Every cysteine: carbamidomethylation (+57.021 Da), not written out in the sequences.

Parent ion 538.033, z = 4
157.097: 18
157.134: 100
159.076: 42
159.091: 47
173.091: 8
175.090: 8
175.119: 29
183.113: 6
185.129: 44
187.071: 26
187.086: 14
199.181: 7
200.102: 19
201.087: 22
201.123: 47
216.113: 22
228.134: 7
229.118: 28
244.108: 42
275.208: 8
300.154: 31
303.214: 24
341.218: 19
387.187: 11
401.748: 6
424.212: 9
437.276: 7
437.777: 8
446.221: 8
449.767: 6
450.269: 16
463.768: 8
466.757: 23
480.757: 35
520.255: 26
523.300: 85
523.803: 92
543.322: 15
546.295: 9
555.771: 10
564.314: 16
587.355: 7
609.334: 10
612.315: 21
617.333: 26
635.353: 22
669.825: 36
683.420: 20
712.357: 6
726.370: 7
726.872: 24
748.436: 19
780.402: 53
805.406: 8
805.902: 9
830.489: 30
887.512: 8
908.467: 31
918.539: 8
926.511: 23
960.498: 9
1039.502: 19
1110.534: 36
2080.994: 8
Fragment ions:
ion	m/z
y2 +RK	303.214
y4 +QD	546.295
y5 +A	617.333
y6 +Y	780.402
y7 +Q	908.467
y8 +M	1039.502
y8^2+	520.255
y9 +A	1110.534
y9^2+	555.771
y10^2+ +I	612.315
y11^2+ +D	669.825
y12^2+ +L	726.370
y14^2+ +SA	805.406
b2 +AI	185.129
b4 +GV	341.218
y7-NH3^2+	446.221
b7-H2O	609.334
a2	157.134
int GVA	228.134
int ALD	300.154
int SALD	387.187
y14^2+ isotope	805.902
Likeliest peptide: AIGVAQSALDIAMQYAQDRK (high)
Modified residues: none
Theoretical neutral mass: 2148.0997 Da
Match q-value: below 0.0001
Taxon: Ruegeria pomeroyi
Observed mass: 2148.103 Da

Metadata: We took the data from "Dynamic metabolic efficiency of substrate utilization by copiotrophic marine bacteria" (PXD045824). The study covers Alteromonas macleodii and Ruegeria pomeroyi DSS-3. Experimental condition: strain: DSS-3; material: cells; medium: acetate. The protease here was trypsin. Acquired on Orbitrap Fusion.